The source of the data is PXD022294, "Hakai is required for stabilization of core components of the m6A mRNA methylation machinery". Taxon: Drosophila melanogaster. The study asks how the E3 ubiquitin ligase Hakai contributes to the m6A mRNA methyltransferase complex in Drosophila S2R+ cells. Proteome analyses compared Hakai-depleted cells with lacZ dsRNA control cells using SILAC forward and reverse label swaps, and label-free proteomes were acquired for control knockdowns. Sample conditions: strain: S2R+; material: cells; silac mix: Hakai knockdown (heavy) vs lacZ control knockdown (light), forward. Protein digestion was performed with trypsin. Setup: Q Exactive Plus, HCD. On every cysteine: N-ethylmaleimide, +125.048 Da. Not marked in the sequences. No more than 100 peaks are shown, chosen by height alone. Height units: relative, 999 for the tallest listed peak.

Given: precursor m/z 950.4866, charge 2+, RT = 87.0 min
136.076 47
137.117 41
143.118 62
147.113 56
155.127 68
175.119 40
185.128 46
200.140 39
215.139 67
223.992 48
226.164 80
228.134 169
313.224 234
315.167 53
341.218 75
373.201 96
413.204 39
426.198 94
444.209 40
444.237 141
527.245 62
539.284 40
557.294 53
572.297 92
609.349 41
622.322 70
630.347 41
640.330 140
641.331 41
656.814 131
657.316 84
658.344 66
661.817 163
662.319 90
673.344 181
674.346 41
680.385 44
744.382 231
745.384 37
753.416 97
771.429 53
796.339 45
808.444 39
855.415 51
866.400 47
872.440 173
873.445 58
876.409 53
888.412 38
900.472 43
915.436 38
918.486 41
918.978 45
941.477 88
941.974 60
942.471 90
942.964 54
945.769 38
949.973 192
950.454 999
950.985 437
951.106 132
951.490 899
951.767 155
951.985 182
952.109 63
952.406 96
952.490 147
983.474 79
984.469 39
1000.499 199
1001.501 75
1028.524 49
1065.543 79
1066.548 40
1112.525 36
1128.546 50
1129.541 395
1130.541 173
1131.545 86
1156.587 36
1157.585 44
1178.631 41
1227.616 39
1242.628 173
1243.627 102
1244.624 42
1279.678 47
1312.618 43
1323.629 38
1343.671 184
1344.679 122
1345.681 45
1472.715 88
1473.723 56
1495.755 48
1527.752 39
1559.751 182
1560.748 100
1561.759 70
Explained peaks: y1 +K[Label:13C(6)15N(2)] (155.13), y2 +A (226.16), y3 +M[Oxidation] (373.20), y4 +A (444.24), y5 +Q (572.30), y6 +T (673.34), y7 +A (744.38), y8 +Q (872.44), y9 +Q (1000.50), y10 +E (1129.54), y11 +I (1242.63), y12 +T (1343.67), y13 +E (1472.72), y14 +S (1559.75), b3 +IGG (228.13), b4 +I (341.22), b6 +SE (557.29), b7 +T (658.34), b8 +I (771.43), b9 +E (900.47), b10 +Q (1028.52), b11 +Q (1156.59), b12 +A (1227.62), b15 +TQA (1527.75), y1-H2O (137.12), y6-CH4SO (609.35), y7-CH4SO (680.39), y8-CH4SO (808.44), y8-NH3 (855.42), y9-NH3 (983.47), y10-CH4SO (1065.54), y10-NH3 (1112.53), y11-CH4SO (1178.63), y12-CH4SO (1279.68), y14-CH4SO (1495.76), b6-H2O (539.28), b7-H2O (640.33), b8-H2O (753.42), a2 (143.12), a3 (200.14), a4 (313.22), a7 (630.35), p-CH4SO²⁺ (918.49), p-H2O²⁺ (941.48), int. TI (215.14), int. GGIS (315.17), b7-H2O 13C (641.33), y6 13C (674.35), y7 13C (745.38), y8 13C (873.45), p-H2O²⁺ 13C (941.97), p-H2O²⁺ 13C2 (942.47), y9-NH3 13C (984.47), y9 13C (1001.50), y10-CH4SO 13C (1066.55), y10 13C (1130.54), y10 13C2 (1131.55), b11 13C (1157.59), y11 13C (1243.63), y11 13C2 (1244.62), y12 13C (1344.68), y12 13C2 (1345.68), y13 13C (1473.72), y14 13C (1560.75), y14 13C2 (1561.76)
Top hit: IGGISETIEQQATQAM[Oxidation]AK[Label:13C(6)15N(2)]
Confidence: 0.99
Also possible: nothing close
Elemental formula: C72[13C]6H134N20[15N]2O30S; Theoretical neutral mass: 1898.9499 Da; Error: +4.6 ppm; Share of listed intensity explained: 54%; Bonds covered: 15 of 17; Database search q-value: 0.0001; Protein match: LD12115p (Dmel\CG7289, Q9VQ60); Taxon: Drosophila melanogaster; Observed mass: 1898.959 Da